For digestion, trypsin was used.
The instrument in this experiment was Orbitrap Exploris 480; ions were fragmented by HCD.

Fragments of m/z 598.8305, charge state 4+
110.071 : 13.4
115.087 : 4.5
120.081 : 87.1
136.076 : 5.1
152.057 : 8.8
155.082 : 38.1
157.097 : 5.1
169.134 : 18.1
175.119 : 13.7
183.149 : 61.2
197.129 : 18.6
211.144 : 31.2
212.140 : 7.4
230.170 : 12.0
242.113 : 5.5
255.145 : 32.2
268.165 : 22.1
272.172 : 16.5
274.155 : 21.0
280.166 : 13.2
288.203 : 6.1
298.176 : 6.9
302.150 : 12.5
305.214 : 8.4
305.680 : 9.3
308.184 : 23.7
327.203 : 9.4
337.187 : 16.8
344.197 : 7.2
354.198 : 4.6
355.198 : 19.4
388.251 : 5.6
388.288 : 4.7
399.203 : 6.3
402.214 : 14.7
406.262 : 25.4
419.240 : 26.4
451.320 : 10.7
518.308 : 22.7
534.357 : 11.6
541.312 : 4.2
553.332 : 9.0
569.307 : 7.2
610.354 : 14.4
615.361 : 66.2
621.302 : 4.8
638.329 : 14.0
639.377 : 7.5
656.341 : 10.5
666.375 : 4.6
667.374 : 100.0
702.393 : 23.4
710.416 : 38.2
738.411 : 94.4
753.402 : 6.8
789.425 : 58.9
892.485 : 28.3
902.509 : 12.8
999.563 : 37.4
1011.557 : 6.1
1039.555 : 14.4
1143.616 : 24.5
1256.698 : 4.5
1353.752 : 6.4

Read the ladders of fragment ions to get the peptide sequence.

Precursor at m/z 598.8305 and 4+, hence neutral mass 2391.293 Da.

y ladder (C-terminus first), start = water + proton (19.018):
y1 175.119: +156.101 = R
y2 272.172: +97.053 = P
y3 419.240: +147.068 = F
y4 518.308: +99.068 = V
y5 615.361: +97.053 = P
y6 702.393: +87.032 = S
y7 789.425: +87.032 = S
y8 902.509: +113.084 = L/I
y9 999.563: +97.054 = P
y11 1143.616: +144.053 = a gap that may be G + S (this step gives no order)
y12 1256.698: +113.082 = L/I
y13 1353.752: +97.054 = P
MH+ exceeds the last y ion by 1038.55, corresponding to a gap (residues unknown)

The b series goes from the N-terminus, and its starting value is a proton (1.007):
b1 406.262: +405.255 = T with the terminal +304.21
b2 553.332: +147.070 = F
b3 610.354: +57.022 = G
b4 667.374: +57.020 = G
b5 738.411: +71.037 = A
b7 892.485: +154.074 = a gap that may be G + P (this step gives no order)
b8 1039.555: +147.070 = F

From these steps alone: [TMTpro]-TFGGA{154.074}FPL{144.053}PLSSPVFPR. Each L may be isoleucine.

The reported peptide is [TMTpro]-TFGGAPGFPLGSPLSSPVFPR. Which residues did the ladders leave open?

The gap of 154.074 is PG, calculated 154.074.
The gap of 144.053 is GS, calculated 144.053.
Whole peptide: calculated 2391.291 Da, measured 2391.293.

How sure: 99%
What each peak is:
175.119 → y1
272.172 → y2
419.240 → y3
518.308 → y4
615.361 → y5
308.184 → y5 2+
702.393 → y6
789.425 → y7
902.509 → y8
999.563 → y9
1143.616 → y11
1256.698 → y12
1353.752 → y13
406.262 → b1
553.332 → b2
610.354 → b3
667.374 → b4
738.411 → b5
892.485 → b7
1039.555 → b8
255.145 → y2-NH3
402.214 → y3-NH3
639.377 → a4
710.416 → a5
1011.557 → a8
155.082 → internal PG
169.134 → internal PV-CO
183.149 → internal PL-CO
197.129 → internal PV
211.144 → internal PL
242.113 → internal GSP
268.165 → internal PLG
280.166 → internal SPL-H2O
298.176 → internal SPL
302.150 → internal PGF
344.197 → internal PVF
355.198 → internal PLGS
399.203 → internal PGFP
569.307 → internal PGFPLG
120.081 → imm. F
305.214 → cleaved tag